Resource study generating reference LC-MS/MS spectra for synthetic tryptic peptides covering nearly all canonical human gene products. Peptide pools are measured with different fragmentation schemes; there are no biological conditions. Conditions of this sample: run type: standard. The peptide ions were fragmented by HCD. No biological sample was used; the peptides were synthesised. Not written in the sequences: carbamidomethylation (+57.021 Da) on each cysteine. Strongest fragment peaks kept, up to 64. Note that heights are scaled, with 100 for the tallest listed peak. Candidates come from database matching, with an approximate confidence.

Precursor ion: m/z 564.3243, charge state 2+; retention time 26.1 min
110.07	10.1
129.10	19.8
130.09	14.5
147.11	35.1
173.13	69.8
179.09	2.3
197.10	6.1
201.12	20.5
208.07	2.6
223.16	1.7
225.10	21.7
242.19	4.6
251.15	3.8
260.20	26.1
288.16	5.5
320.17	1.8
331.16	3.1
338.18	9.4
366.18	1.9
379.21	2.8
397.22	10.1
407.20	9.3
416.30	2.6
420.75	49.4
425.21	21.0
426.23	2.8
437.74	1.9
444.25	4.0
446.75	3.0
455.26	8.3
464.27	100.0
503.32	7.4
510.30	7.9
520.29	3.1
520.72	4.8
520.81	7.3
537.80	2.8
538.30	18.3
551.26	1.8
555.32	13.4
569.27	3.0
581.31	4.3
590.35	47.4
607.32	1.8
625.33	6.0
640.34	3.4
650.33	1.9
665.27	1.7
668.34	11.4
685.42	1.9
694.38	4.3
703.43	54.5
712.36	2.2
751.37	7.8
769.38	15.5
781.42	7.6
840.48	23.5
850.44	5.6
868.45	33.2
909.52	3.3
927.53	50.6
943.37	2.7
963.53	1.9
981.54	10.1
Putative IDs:
#1 SISHLSSGVLK (99%)
Molecular formula: C49H86N14O16
Monoisotopic mass: 1126.6346 Da
Error: -0.5 ppm
Share of listed intensity explained: 89%
Cleavages seen: 10 of 10
Precursor neutral mass: 1126.634 Da
Order not shown by the fragments: none
Annotation: y9(2+) at 464.27; a2 at 173.13; y7 at 703.43; y9 at 927.53; y8(2+) at 420.75; y6 at 590.35; y1 at 147.11; b9 at 868.45; y2 at 260.20; int. SH at 225.10; b4 at 425.21; b2 at 201.12; y1-H2O at 129.10; b5 at 538.30; b8 at 769.38; y1-NH3 at 130.09; prec-H2O(2+) at 555.32; a4 at 397.22; H immonium at 110.07; b10 at 981.54; int. ISH at 338.18; b4-H2O at 407.20; y9-H2O(2+) at 455.26; a5 at 510.30; b8-H2O at 751.37; y5 at 503.32; y10(2+) at 520.81; int. SH-CO at 197.10; b6 at 625.33; b9-H2O at 850.44; b3 at 288.16; y2-H2O at 242.19; int. HL at 251.15; y9-H2O at 909.52; int. SSGV at 331.16; b5-H2O at 520.29; b7 at 712.36; b10-H2O at 963.53; y7-H2O at 685.42; b6-H2O at 607.32; int. ISH-H2O at 320.17; int. HL-CO at 223.16